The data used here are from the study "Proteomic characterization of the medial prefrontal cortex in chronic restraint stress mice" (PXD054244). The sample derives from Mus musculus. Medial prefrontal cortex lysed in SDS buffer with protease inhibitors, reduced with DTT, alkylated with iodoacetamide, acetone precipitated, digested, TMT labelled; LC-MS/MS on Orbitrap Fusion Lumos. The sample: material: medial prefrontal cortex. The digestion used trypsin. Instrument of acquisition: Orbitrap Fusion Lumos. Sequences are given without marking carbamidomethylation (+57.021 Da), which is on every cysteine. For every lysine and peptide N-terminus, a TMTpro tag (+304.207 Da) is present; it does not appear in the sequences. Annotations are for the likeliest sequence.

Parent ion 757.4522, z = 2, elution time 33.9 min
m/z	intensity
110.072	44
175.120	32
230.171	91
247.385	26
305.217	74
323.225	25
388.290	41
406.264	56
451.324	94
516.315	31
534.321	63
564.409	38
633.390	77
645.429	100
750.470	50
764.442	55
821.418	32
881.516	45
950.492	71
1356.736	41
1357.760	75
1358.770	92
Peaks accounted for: 451.324 y1 +K, 564.409 y2 +I, 750.470 y4 +GE, 881.516 y5 +M, 406.264 b1 +T, 534.321 b2 +Q, 633.390 b3 +V, 764.442 b4 +M, 950.492 b6 +GE, 516.315 b2-18, 305.217 whole tag
Suggested sequence: TQVMGEIK (very strong, 99%)
Modified residues: only the fixed ones
Elemental formula: C54[13C]14H118N12[15N]4O19S
Calculated monoisotopic mass: 1512.8831 Da
Error: +4.5 ppm
Matched intensity: 52%
Observed mass: 1512.890 Da